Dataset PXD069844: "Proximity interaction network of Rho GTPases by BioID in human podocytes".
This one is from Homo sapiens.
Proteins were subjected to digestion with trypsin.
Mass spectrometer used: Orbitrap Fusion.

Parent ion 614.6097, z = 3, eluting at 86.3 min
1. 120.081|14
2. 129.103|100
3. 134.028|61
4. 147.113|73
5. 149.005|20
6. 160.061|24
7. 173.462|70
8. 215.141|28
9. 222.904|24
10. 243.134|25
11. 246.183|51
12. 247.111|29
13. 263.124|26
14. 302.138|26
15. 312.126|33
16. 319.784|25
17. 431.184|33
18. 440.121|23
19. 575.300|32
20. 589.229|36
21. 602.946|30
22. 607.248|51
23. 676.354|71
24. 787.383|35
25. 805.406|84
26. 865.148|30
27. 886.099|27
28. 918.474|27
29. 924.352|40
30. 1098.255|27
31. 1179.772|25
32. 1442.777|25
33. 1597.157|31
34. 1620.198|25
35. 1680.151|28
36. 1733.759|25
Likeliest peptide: KM[+15.9949]EDSVGC[+58.0055]LETAEEVK (0.90)
Molecular formula: C74H124N18O32S2 | Mass error: +0.1 ppm | Intensity explained: 47% | Bond coverage: 7 of 15 | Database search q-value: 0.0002 | Organism: Homo sapiens | Measured neutral mass: 1840.807 Da
Fragment annotation:
y1-H2O+	129.103
y1+	147.113
y2+	246.183
int(DSV)	302.138
y5+	575.300
b5-H2O+	589.229
b5+	607.248
y6+	676.354
y7-H2O+	787.383
y7+	805.406
y8+	918.474
b8+	924.352